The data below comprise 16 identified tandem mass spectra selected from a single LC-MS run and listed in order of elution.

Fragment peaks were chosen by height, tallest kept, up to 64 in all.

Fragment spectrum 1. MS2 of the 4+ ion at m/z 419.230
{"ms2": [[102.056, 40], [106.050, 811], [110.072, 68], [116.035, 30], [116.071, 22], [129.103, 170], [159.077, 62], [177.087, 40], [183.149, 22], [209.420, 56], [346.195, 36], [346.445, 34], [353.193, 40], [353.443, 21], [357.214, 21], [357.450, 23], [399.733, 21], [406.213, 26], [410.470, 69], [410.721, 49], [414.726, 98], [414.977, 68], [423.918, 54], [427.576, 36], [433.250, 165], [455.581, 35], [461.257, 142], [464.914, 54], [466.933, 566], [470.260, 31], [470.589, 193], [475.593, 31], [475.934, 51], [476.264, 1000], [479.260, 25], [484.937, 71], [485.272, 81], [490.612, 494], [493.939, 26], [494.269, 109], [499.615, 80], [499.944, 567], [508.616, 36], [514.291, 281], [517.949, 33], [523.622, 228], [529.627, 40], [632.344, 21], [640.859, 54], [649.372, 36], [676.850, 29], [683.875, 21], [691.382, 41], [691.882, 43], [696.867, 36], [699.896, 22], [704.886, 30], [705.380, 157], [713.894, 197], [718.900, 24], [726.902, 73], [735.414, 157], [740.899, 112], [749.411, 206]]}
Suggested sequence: KVERERIRTEEAAS, 90%
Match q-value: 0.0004 | Observed mass: 1672.891 Da
Fragment assignments: 102.056 imm. E, 106.050 y1, 159.077 y2-H2O, 177.087 y2, 357.214 b3, 399.733 b6++, 414.726 prec-H2O++++, 414.977 prec-NH3++++, 433.250 b10+++, 476.264 b11+++, 499.944 b12+++, 523.622 b13+++, 640.859 b10-NH3++, 649.372 b10++, 704.886 b11-H2O++, 705.380 b11-NH3++, 713.894 b11++, 740.899 b12-NH3++, 749.411 b12++

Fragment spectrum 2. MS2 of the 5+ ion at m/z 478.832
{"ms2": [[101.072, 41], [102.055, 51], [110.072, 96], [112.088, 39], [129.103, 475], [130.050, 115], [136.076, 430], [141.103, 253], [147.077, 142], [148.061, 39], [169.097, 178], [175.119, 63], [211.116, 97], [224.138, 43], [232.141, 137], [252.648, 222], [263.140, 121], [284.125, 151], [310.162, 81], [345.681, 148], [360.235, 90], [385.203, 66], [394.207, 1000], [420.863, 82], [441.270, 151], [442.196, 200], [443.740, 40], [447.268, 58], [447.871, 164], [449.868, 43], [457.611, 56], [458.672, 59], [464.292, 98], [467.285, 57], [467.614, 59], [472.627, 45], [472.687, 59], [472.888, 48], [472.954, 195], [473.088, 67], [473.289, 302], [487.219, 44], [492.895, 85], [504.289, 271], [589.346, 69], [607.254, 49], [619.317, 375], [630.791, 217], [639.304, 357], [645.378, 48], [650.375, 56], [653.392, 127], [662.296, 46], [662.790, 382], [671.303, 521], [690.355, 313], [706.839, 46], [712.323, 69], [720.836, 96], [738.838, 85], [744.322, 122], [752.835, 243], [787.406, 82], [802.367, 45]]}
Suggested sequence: KERHNREM[Oxidation]EDYVPADGSKGR, 99%
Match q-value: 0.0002 | Observed mass: 2389.124 Da
Fragment assignments: 102.055 imm. E, 110.072 imm. H, 112.088 imm. R-NH3, 136.076 imm. Y, 141.103 int. PA-CO, 169.097 int. PA, 175.119 y1, 224.138 y4++, 232.141 y2, 252.648 y5++, 263.140 y8+++, 284.125 int. PAD, 310.162 y6++, 345.681 y7++, 360.235 y3, 385.203 y8-H2O++, 394.207 y8++, 443.740 y9++, 447.268 y4, 447.871 b10+++, 504.289 y5, 619.317 y6, 662.296 b10-H2O++, 662.790 b10-NH3++, 671.303 b10++, 690.355 y7, 744.322 b11-NH3++, 752.835 b11++, 787.406 y8, 802.367 b12++

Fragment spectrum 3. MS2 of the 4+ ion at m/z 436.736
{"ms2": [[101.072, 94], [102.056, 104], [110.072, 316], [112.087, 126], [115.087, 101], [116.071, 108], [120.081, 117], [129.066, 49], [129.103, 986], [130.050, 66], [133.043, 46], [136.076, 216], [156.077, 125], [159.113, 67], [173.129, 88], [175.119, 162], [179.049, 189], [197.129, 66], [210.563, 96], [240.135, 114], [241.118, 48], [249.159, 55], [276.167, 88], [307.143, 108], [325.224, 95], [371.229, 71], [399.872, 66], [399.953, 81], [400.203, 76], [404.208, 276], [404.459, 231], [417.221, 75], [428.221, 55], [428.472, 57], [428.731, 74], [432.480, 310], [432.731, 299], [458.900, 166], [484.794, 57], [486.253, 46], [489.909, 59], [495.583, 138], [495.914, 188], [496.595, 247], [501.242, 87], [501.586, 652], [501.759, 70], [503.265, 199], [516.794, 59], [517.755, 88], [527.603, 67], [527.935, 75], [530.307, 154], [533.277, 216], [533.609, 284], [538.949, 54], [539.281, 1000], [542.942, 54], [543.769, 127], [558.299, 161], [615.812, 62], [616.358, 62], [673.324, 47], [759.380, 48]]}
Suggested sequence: KQTRDSLRNDNQRL, 99%
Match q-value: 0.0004 | Observed mass: 1742.915 Da
Fragment assignments: 101.072 imm. Q, 112.087 imm. R-NH3, 240.135 b2-NH3, 432.480 prec-NH3++++, 432.731 prec-NH3++++ M+1, 486.253 b12+++, 496.595 y12+++, 501.242 int. QTRD, 530.307 y4, 539.281 y13+++, 558.299 y9++, 615.812 y10++, 759.380 y6

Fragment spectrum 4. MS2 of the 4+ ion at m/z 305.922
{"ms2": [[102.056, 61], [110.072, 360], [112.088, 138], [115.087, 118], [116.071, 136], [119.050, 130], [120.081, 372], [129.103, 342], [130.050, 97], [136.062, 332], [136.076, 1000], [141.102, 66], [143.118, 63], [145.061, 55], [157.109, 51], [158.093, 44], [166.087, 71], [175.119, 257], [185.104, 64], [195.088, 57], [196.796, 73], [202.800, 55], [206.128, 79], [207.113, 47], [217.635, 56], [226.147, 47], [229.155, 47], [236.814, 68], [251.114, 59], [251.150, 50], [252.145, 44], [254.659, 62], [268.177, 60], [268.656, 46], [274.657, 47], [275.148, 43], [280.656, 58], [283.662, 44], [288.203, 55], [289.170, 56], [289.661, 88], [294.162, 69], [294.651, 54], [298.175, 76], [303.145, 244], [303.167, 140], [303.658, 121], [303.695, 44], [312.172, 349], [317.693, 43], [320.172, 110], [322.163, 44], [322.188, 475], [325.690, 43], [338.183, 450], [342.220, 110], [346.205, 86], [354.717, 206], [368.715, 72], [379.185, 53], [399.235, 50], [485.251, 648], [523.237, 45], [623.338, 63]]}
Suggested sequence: KRHGSGLYRF, 99%
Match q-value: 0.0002 | Observed mass: 1219.659 Da
Fragment assignments: 110.072 imm. H, 112.088 imm. R-NH3, 120.081 imm. F, 136.076 imm. Y, 145.061 int. GS, 166.087 y1, 195.088 int. HG, 268.177 b2-NH3, 274.657 b5-H2O++, 275.148 b5-NH3++, 283.662 b5++, 303.167 b6-H2O++, 303.658 b6-NH3++, 312.172 b6++, 320.172 int. YR, 322.188 y2, 368.715 b7++, 485.251 y3, 623.338 b6

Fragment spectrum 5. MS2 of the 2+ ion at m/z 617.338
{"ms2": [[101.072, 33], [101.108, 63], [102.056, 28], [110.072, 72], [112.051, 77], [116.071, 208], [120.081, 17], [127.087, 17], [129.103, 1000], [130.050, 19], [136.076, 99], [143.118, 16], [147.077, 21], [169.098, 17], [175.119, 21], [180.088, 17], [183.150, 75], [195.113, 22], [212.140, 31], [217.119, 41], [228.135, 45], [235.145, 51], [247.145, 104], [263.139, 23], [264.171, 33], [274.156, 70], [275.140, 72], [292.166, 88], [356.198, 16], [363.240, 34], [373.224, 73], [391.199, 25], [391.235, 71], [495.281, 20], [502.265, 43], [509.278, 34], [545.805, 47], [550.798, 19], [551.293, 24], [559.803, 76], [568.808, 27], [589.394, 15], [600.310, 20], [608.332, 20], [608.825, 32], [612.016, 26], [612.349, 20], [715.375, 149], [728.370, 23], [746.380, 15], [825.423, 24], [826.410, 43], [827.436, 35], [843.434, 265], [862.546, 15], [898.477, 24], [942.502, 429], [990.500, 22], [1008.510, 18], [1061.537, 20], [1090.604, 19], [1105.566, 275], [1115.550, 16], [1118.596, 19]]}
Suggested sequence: KYVQVNRETP, 90%
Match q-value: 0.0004 | Observed mass: 1232.661 Da
Fragment assignments: 101.072 imm. Q, 101.108 a1, 102.056 imm. E, 116.071 y1, 136.076 imm. Y, 217.119 y2, 228.135 int. VQ, 235.145 int. YV-CO, 263.139 int. YV, 264.171 a2, 274.156 b2-H2O, 275.140 b2-NH3, 292.166 b2, 363.240 a3, 373.224 b3-H2O, 391.199 int. YVQ, 391.235 b3, 502.265 y4, 509.278 b8++, 550.798 b9-H2O++, 551.293 b9-NH3++, 559.803 b9++, 608.332 prec-H2O++, 608.825 prec-NH3++, 715.375 y6, 825.423 y7-H2O, 826.410 y7-NH3, 843.434 y7, 942.502 y8, 1090.604 a9, 1105.566 y9, 1118.596 b9

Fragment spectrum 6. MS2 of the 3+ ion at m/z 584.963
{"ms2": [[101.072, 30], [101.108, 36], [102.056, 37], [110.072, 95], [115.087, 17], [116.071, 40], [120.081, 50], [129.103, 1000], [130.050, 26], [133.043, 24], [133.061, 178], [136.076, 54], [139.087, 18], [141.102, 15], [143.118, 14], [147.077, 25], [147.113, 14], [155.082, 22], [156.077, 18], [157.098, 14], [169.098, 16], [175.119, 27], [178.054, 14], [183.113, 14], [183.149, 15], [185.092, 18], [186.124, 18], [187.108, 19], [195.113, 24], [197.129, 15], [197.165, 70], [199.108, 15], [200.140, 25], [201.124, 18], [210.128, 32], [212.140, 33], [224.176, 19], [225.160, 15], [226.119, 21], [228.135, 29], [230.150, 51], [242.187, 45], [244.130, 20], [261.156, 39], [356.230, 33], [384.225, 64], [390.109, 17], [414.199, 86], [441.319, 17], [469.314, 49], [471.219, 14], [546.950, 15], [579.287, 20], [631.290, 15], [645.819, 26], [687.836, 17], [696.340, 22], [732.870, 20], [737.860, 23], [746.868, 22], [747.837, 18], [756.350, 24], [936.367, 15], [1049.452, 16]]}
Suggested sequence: KIC[Carbamidomethyl]NDQVRFETTKN, 90%
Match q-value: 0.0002 | Observed mass: 1751.867 Da
Fragment assignments: 101.072 imm. Q, 101.108 a1, 102.056 imm. E, 120.081 imm. F, 133.043 imm. C(cam), 133.061 y1, 224.176 b2-H2O, 225.160 b2-NH3, 242.187 b2, 244.130 y2-NH3, 261.156 y2, 390.109 int. C[Carbamidomethyl]ND, 579.287 prec-NH3+++, 631.290 b5, 645.819 b10++, 687.836 b11-NH3++, 696.340 b11++, 737.860 b12-H2O++, 746.868 b12++, 747.837 y12-NH3++, 756.350 y12++

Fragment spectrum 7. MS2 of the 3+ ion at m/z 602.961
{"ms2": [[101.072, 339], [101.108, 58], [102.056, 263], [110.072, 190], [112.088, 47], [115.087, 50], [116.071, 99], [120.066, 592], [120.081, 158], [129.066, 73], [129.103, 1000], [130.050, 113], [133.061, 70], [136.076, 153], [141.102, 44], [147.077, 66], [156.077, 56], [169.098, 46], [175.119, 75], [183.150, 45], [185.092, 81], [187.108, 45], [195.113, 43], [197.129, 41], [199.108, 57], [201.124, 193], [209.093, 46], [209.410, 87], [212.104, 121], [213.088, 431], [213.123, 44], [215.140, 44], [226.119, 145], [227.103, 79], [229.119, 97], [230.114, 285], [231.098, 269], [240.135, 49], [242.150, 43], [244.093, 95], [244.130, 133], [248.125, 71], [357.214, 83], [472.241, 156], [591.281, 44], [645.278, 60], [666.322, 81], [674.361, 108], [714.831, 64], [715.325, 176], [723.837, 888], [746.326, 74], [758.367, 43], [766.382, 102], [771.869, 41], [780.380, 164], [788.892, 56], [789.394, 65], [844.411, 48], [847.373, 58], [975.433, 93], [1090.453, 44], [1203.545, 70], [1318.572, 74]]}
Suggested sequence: KDLDQTTNRMQDLQT, 99%
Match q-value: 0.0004 | Observed mass: 1805.861 Da
Fragment assignments: 101.072 imm. Q, 101.108 a1, 102.056 y1-H2O, 112.088 imm. R-NH3, 120.066 y1, 201.124 int. DL-CO, 226.119 b2-H2O, 227.103 b2-NH3, 229.119 int. DL, 230.114 y2-H2O, 231.098 y2-NH3, 242.150 int. LQ, 244.093 int. DQ, 244.130 b2, 248.125 y2, 357.214 b3, 472.241 b4, 666.322 b11++, 714.831 b12-H2O++, 715.325 b12-NH3++, 723.837 b12++, 771.869 b13-NH3++, 780.380 b13++, 844.411 b14++

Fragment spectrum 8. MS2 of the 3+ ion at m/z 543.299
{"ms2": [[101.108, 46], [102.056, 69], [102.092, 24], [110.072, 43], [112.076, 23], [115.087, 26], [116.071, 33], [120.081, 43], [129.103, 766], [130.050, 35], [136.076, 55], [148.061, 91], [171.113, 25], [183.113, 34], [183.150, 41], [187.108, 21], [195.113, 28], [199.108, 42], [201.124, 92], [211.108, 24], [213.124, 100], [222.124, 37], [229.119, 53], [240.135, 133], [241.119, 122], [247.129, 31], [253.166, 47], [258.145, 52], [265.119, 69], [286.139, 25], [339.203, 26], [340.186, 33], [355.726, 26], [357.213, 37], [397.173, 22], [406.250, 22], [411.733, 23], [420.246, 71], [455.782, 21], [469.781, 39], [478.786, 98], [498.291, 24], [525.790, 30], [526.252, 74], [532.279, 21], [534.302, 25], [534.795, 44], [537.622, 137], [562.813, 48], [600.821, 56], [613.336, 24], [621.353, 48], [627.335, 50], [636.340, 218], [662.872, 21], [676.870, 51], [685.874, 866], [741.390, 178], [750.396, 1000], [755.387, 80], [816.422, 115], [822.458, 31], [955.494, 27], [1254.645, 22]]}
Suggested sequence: KEVADLRGNLREVE, 99%
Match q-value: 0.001 | Observed mass: 1626.875 Da
Fragment assignments: 101.108 a1, 102.056 imm. E, 130.050 y1-H2O, 148.061 y1, 171.113 int. VA, 229.119 y2-H2O, 240.135 b2-H2O, 241.119 b2-NH3, 247.129 y2, 258.145 b2, 286.139 int. VAD, 339.203 b3-H2O, 340.186 b3-NH3, 357.213 b3, 526.252 b5-NH3, 532.279 y4, 534.302 y9-H2O++, 534.795 y9-NH3++, 537.622 prec-NH3+++, 600.821 y10++, 636.340 y11++, 676.870 y12-H2O++, 685.874 y12++, 741.390 y6-H2O, 750.396 y13++, 816.422 y7, 955.494 y8-NH3, 1254.645 y11-NH3

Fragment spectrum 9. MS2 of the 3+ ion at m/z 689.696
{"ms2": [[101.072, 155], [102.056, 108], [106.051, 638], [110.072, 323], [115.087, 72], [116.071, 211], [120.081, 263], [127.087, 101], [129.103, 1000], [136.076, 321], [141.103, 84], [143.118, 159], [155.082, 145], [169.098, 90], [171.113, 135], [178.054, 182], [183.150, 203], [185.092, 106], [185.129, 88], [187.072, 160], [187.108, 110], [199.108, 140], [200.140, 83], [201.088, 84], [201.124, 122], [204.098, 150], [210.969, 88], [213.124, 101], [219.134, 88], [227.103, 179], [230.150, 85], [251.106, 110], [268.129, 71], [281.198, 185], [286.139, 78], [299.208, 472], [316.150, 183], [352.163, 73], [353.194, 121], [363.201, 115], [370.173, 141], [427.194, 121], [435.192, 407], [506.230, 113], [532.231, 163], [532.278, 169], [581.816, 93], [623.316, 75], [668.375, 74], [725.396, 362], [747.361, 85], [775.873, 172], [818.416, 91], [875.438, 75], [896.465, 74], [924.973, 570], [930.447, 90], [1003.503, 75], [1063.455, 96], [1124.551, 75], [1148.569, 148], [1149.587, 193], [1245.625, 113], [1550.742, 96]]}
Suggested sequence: KAVPGSQGPPPNVRAYGDGLS, 90%
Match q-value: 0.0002 | Observed mass: 2066.066 Da
Fragment assignments: 101.072 imm. Q, 106.051 y1, 136.076 imm. Y, 141.103 b3-H2O++, 200.140 b2, 201.124 y2-H2O, 219.134 y2, 281.198 b3-H2O, 286.139 int. DGL, 299.208 b3, 363.201 b8++, 370.173 int. PGSQ, 427.194 int. PGSQG, 623.316 y12++, 668.375 b7, 725.396 b8, 896.465 b18++, 924.973 b19++, 1148.569 y11, 1245.625 y12

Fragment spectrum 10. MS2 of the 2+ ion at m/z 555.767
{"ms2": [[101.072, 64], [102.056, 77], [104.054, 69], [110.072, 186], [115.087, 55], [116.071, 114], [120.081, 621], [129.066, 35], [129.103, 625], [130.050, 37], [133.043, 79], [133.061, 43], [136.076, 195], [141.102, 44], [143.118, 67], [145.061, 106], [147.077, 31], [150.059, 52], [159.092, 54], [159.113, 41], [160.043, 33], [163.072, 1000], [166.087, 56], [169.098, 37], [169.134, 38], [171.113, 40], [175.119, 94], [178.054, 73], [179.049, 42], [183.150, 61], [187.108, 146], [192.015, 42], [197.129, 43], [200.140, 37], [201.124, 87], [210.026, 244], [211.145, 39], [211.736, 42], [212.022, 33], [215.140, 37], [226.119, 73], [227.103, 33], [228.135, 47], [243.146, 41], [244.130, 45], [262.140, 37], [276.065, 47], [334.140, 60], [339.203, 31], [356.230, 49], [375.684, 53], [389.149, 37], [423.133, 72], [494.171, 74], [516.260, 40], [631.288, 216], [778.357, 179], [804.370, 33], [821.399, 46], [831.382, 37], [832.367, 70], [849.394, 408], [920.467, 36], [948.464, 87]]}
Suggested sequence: KNLC[Carbamidomethyl]DFAVSG, 99%
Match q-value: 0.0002 | Observed mass: 1109.519 Da
Fragment assignments: 120.081 imm. F, 133.043 imm. C(cam), 143.118 int. AV-CO, 145.061 y2-H2O, 159.113 int. VS-CO, 163.072 y2, 169.098 int. VS-H2O, 171.113 int. AV, 187.108 int. VS, 200.140 int. NL-CO, 226.119 b2-NH3, 228.135 int. NL, 243.146 b2, 244.130 y3-H2O, 262.140 y3, 276.065 int. C[Carbamidomethyl]D, 334.140 int. DFA, 339.203 b3-NH3, 356.230 b3, 389.149 int. LC[Carbamidomethyl]D, 423.133 int. C[Carbamidomethyl]DF, 494.171 int. C[Carbamidomethyl]DFA, 516.260 b4, 631.288 b5, 778.357 b6, 821.399 a7, 831.382 b7-H2O, 832.367 b7-NH3, 849.394 b7, 920.467 a8, 948.464 b8

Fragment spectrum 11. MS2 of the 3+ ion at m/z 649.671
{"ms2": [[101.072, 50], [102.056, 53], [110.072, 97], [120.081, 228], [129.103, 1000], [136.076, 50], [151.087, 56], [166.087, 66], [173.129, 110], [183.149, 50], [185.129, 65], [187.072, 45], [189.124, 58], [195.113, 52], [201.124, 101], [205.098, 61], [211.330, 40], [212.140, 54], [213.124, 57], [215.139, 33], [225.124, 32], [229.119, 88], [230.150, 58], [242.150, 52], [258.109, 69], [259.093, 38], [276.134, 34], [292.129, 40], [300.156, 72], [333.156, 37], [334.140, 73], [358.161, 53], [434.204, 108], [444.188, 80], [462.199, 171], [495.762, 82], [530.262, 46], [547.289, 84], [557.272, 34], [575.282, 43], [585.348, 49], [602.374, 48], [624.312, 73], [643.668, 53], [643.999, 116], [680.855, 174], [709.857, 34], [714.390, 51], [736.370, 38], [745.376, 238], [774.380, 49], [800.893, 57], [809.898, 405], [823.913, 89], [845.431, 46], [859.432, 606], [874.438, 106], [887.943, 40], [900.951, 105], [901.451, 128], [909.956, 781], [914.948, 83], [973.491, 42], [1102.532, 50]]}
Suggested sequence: KTVEELQEQMESLRRA, 99%
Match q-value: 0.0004 | Observed mass: 1945.991 Da
Fragment assignments: 101.072 imm. Q, 102.056 imm. E, 173.129 int. TV-CO, 201.124 int. TV, 212.140 b2-H2O, 213.124 b2-NH3, 229.119 int. VE, 230.150 b2, 242.150 int. LQ, 258.109 int. QE, 259.093 int. EE, 358.161 int. VEE, 495.762 y8++, 585.348 y5-NH3, 602.374 y5, 624.312 y10++, 643.668 prec-H2O+++, 643.999 prec-NH3+++, 680.855 y11++, 714.390 y6-NH3, 736.370 y12-H2O++, 745.376 y12++, 800.893 y13-H2O++, 809.898 y13++, 845.431 y7-NH3, 859.432 y14++, 900.951 y15-H2O++, 901.451 y15-H2O++ M+1, 909.956 y15++, 973.491 y8-NH3, 1102.532 y9-NH3

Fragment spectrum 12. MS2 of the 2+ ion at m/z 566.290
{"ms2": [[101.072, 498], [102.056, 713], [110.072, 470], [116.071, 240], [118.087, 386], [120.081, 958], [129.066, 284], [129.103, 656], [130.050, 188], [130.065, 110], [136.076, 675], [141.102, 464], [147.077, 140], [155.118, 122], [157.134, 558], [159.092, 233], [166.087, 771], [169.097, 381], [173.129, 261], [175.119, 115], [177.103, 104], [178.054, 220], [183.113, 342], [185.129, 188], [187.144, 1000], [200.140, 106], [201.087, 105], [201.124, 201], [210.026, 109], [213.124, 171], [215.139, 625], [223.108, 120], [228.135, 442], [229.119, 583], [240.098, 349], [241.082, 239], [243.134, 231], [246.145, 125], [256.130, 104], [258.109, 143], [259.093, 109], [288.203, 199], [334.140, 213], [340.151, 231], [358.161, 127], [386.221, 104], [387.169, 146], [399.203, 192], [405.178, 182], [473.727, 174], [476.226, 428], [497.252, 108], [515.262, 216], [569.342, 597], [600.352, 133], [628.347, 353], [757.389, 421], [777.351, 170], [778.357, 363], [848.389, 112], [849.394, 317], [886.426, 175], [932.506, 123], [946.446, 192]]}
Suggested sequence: KWAELEEQV, 90%
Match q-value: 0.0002 | Observed mass: 1130.565 Da
Fragment assignments: 101.072 imm. Q, 102.056 imm. E, 118.087 y1, 159.092 imm. W, 228.135 y2-H2O, 229.119 y2-NH3, 246.145 y2, 358.161 y3-NH3, 386.221 b3, 497.252 b4-H2O, 515.262 b4, 600.352 a5, 628.347 b5, 757.389 b6, 886.426 b7

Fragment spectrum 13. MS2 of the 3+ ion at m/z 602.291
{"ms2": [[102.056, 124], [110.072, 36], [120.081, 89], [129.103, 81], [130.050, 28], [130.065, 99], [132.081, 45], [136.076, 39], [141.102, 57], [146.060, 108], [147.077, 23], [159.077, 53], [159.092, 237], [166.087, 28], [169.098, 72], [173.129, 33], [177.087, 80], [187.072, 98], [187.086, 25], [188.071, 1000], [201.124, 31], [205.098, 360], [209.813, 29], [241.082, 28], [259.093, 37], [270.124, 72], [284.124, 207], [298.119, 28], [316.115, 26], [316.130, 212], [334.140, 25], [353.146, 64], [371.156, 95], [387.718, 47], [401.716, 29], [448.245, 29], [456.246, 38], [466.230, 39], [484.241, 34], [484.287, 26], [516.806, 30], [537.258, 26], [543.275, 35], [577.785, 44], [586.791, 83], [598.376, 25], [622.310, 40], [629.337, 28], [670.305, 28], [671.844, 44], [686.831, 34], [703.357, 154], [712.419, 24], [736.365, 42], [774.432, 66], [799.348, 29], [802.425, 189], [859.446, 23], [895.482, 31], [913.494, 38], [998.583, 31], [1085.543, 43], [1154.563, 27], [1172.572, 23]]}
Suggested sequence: KRMSAEVPADSLGEEW, 90%
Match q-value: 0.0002 | Observed mass: 1803.851 Da
Fragment assignments: 102.056 imm. E, 159.092 imm. W, 187.086 y1-H2O, 205.098 y1, 284.124 int. PAD, 316.115 int. GEE, 316.130 y2-H2O, 334.140 y2, 371.156 int. PADS, 401.716 b7++, 484.241 int. PADSL, 543.275 b10++, 577.785 b11-H2O++, 586.791 b11++, 671.844 b13++, 703.357 b6, 736.365 b14++, 774.432 a7, 802.425 b7, 1085.543 b10, 1154.563 b11-H2O, 1172.572 b11

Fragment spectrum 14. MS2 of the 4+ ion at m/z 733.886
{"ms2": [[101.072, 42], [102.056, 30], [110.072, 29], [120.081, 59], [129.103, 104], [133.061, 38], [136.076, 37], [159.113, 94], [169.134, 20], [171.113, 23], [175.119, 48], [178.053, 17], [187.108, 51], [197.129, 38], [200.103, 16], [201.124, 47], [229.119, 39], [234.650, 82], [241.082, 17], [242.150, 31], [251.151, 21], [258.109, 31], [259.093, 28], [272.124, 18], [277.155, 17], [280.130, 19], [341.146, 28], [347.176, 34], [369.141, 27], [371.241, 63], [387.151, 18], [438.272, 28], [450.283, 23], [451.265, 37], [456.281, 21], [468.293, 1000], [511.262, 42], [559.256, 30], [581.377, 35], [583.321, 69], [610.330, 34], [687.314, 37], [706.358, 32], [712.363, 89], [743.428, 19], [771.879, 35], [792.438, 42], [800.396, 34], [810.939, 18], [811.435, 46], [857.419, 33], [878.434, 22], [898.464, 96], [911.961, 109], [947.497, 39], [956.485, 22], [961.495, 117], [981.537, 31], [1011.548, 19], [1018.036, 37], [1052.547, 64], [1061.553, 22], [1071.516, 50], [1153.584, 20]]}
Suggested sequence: KMSPDQLGVDLQPRQEVISVEDPPVR, 99%
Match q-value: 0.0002 | Observed mass: 2931.515 Da
Fragment assignments: 101.072 imm. Q, 102.056 imm. E, 159.113 int. SV-CO, 169.134 int. PV-CO, 171.113 int. LG, 175.119 y1, 187.108 int. SV, 197.129 int. PV, 201.124 int. IS, 229.119 int. DL, 234.650 y4++, 242.150 int. QL, 258.109 int. QE, 272.124 int. GVD, 280.130 b5++, 341.146 int. PDQ, 347.176 b3, 371.241 y3, 450.283 y4-H2O, 451.265 y4-NH3, 468.293 y4, 511.262 int. PRQE, 559.256 b5, 583.321 y5, 610.330 int. PRQEV, 687.314 b6, 712.363 y6, 800.396 b7, 810.939 y14++, 811.435 y7, 857.419 b8, 898.464 y8, 911.961 b16++, 956.485 b9, 961.495 b17++, 1011.548 y9, 1018.036 b18++, 1052.547 b19-H2O++, 1061.553 b19++, 1071.516 b10

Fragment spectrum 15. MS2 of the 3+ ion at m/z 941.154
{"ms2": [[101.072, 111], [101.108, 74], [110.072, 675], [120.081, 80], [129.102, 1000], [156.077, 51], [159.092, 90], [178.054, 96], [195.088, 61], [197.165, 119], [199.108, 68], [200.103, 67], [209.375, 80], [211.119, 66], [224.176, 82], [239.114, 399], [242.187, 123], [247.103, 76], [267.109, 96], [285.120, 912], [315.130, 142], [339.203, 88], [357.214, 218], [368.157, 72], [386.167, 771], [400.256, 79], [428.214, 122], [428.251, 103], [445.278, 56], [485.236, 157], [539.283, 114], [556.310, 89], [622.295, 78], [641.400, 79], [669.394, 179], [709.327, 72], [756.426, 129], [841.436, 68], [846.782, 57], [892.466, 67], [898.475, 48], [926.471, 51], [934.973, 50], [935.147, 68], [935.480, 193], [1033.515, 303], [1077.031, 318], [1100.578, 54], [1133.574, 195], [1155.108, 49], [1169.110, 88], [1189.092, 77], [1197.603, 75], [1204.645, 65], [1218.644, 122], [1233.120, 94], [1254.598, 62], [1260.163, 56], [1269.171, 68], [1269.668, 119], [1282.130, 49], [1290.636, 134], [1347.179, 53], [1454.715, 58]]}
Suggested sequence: KLDAQLSPTWQVTVGRNFASHVTHE, 99%
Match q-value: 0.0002 | Observed mass: 2820.440 Da
Fragment assignments: 101.072 imm. Q, 101.108 a1, 110.072 imm. H, 120.081 imm. F, 159.092 imm. W, 199.108 int. PT, 200.103 int. AQ, 211.119 int. TH-CO, 224.176 b2-H2O, 239.114 int. TH, 242.187 b2, 267.109 y2-H2O, 285.120 y2, 315.130 int. DAQ, 339.203 b3-H2O, 357.214 b3, 368.157 y3-H2O, 386.167 y3, 400.256 a4, 428.214 int. LDAQ, 428.251 b4, 485.236 y4, 539.283 b5-NH3, 556.310 b5, 622.295 y5, 641.400 a6, 669.394 b6, 709.327 y6, 756.426 b7, 935.147 prec-H2O+++, 935.480 prec-NH3+++, 1033.515 y18++, 1077.031 y19++, 1100.578 b20++, 1133.574 y20++, 1169.110 b21++, 1189.092 y21-NH3++, 1197.603 y21++, 1218.644 b22++, 1233.120 y22++, 1254.598 y11, 1260.163 b23-H2O++, 1269.171 b23++, 1269.668 b23++ M+1, 1282.130 y23-NH3++, 1290.636 y23++, 1347.179 y24++, 1454.715 y13

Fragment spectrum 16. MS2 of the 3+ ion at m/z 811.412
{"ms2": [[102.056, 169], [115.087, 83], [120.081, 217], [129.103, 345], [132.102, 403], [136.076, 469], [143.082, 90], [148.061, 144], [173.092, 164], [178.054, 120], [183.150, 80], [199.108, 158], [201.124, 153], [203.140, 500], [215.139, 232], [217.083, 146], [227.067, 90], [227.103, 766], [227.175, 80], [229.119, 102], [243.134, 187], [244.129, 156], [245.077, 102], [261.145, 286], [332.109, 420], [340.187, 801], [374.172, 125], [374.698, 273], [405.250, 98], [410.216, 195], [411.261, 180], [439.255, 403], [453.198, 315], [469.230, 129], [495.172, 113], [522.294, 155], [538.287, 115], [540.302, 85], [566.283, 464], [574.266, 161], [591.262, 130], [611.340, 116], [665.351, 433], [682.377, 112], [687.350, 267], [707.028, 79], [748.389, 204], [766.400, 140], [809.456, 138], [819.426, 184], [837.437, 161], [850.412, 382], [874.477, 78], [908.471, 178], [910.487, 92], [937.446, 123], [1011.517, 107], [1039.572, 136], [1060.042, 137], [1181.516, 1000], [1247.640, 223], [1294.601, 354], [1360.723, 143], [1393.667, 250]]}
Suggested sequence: KAMQDLYSEDLVPEPELVTAAL, 90%
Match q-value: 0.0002 | Observed mass: 2431.214 Da
Fragment assignments: 102.056 imm. E, 132.102 y1, 136.076 imm. Y, 203.140 y2, 244.129 int. TAA, 332.109 int. SED, 340.187 int. PEL, 439.255 int. LVPE, 453.198 int. PEPE, 469.230 b8++, 495.172 int. YSED, 540.302 int. PELVT, 566.283 int. PEPEL, 574.266 b5, 591.262 b10++, 611.340 int. PELVTA, 665.351 int. PEPELV, 687.350 b6, 850.412 b7, 937.446 b8, 1039.572 y10, 1181.516 b10, 1294.601 b11, 1393.667 b12

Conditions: The sample was sourced from Macrostomum lignano. Sample conditions: strain: DV1; material: tail tissue; extract: deglycosylated. The enzyme used for digestion was Lys-N. Mass spectrometer: Q Exactive. Fragmentation method: HCD.